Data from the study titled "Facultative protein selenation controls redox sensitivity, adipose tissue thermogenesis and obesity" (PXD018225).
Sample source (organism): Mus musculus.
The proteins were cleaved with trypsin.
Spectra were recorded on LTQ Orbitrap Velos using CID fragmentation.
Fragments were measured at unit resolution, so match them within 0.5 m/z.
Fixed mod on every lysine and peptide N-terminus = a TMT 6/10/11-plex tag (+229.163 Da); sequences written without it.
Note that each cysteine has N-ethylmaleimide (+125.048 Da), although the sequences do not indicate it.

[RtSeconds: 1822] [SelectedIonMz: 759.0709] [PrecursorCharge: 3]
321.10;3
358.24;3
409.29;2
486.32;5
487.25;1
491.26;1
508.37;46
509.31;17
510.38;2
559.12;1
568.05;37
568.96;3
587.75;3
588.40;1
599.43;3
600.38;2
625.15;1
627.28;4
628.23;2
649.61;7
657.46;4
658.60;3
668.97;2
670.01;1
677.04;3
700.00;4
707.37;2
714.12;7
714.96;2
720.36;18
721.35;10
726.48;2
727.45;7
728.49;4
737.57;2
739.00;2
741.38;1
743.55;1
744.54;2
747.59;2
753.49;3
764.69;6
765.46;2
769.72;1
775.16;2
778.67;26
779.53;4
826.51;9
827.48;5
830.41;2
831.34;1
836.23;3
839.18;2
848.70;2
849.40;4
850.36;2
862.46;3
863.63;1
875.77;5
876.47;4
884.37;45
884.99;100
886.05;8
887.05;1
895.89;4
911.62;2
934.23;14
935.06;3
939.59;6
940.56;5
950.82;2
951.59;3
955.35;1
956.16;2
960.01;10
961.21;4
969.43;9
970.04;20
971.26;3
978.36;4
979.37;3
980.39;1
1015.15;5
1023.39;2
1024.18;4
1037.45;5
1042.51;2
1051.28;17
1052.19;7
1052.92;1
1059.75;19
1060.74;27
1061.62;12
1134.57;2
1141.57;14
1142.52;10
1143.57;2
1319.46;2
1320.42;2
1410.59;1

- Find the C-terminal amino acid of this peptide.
  It is arginine (R).

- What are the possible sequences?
  - QQLQVISDREEPDVAYR (99%)

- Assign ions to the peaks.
  358.24 -> b_1, 486.32 -> b_2, 487.25 -> b_2 M+1, 508.37 -> y_4, 509.31 -> y_4 M+1, 568.05 -> y_9++, 599.43 -> b_3, 649.61 -> b_9++, 714.12 -> b_10++, 720.36 -> y_6, 721.35 -> y_6 M+1, 727.45 -> b_4, 728.49 -> b_4 M+1, 778.67 -> b_11++, 826.51 -> b_5, 827.48 -> b_5 M+1, 849.40 -> y_7, 850.36 -> y_7 M+1, 884.37 -> b_13++, 934.23 -> b_14++, 939.59 -> b_6, 969.43 -> b_15++, 978.36 -> y_8, 979.37 -> y_8 M+1, 1051.28 -> b_16++, 1134.57 -> y_9, 1141.57 -> b_8, 1142.52 -> b_8 M+1

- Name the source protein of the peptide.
  Chondroitin sulfate proteoglycan 4 (Cspg4, Q8VHY0), residues 1969 to 1985.

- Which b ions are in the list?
  b1, b2, b3, b4, b5, b6, b8, b9, b10, b11, b13, b14, b15 and b16.

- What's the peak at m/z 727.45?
  Ion: b_4. m/z: 727.45. Corresponds to the first 4 residues (QQLQ), charge 1+.